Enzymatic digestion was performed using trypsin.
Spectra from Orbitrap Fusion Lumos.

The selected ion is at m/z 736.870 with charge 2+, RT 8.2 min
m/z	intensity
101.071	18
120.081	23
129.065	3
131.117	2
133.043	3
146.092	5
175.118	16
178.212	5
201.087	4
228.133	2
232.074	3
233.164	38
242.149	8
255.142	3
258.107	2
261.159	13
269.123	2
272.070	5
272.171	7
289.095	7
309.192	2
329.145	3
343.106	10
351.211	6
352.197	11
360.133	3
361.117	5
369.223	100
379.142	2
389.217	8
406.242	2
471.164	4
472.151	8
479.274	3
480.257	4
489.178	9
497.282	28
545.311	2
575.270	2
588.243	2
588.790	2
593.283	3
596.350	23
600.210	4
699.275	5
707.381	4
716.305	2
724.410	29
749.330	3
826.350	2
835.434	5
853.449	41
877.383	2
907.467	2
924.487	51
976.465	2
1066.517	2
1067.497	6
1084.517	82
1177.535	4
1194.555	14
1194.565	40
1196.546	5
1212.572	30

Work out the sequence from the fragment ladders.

Since the precursor at m/z 736.870 has charge 2+, its neutral mass is 1471.725 Da.

The y series goes from the C-terminus, and its starting value is water plus a proton (19.018):
y1 175.118: +156.100 = R
y2 272.171: +97.053 = P
y3 369.223: +97.052 = P
y4 497.282: +128.059 = Q
y5 596.350: +99.068 = V
y6 724.410: +128.060 = Q
y7 853.449: +129.039 = E
y8 924.487: +71.038 = A
y9 1084.517: +160.030 = C(+57.02)
y10 1212.572: +128.055 = Q
From the last y ion up to MH+: 260.16 = a mass that would fit F + L/I

The b-ion series, read from the N-terminus, with a start of 1.007 (one proton):
b2 261.159: +260.152 = a mass that would fit F + L/I
b3 389.217: +128.058 = Q
b? 749.330: +360.113 = a gap (residues unknown)
b? 877.383: +128.053 = Q

So far the sequence reads (260.152 Da)QC(+57.02)AEQVQPPR, with masses in place of the unread parts.

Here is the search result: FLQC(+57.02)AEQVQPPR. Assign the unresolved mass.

260.152 Da is FL, whose residues add up to 260.152.
Peptide mass: 1471.724 Da (calculated).

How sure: near certain, 99%
Fragment assignments: 175.118 [y1], 272.171 [y2], 369.223 [y3], 497.282 [y4], 596.350 [y5], 724.410 [y6], 853.449 [y7], 924.487 [y8], 1084.517 [y9], 1212.572 [y10], 261.159 [b2], 389.217 [b3], 749.330 [b6], 877.383 [b7], 255.142 [y2-NH3], 351.211 [y3-H2O], 352.197 [y3-NH3], 479.274 [y4-H2O], 480.257 [y4-NH3], 707.381 [y6-NH3], 835.434 [y7-H2O], 907.467 [y8-NH3], 1067.497 [y9-NH3], 1194.565 [y10-H2O], 233.164 [a2], 201.087 [AE internal], 228.133 [QV internal], 232.074 [C(+57.02)A internal], 242.149 [LQ internal], 258.107 [EQ internal], 289.095 [QC(+57.02) internal], 329.145 [AEQ internal], 343.106 [C(+57.02)AE-H2O internal], 360.133 [QC(+57.02)A internal], 361.117 [C(+57.02)AE internal], 489.178 [QC(+57.02)AE internal], 101.071 [Imm-Q], 120.081 [Imm-F], 133.043 [Imm-C(cam)]